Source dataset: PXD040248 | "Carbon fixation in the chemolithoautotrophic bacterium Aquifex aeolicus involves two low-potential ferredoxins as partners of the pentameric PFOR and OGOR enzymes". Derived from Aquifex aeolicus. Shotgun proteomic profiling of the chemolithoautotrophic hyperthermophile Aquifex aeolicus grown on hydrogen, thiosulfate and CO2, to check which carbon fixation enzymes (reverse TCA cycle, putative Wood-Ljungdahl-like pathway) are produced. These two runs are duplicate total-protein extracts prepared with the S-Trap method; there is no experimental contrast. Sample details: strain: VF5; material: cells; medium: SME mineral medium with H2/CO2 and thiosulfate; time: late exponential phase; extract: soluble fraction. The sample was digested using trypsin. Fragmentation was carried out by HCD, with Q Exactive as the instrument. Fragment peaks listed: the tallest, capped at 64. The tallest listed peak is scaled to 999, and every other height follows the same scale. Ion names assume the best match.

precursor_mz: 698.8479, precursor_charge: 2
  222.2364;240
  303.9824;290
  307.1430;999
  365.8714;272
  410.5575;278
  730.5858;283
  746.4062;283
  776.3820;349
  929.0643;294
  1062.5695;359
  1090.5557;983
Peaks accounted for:
307.1430  y2 +C[+57.0215]K
776.3820  b6
1090.5557  b9 +TNV
Proposed peptides:
  REDVYITNVC[+57.0215]K - 60%
Neutral mass: 1395.681 Da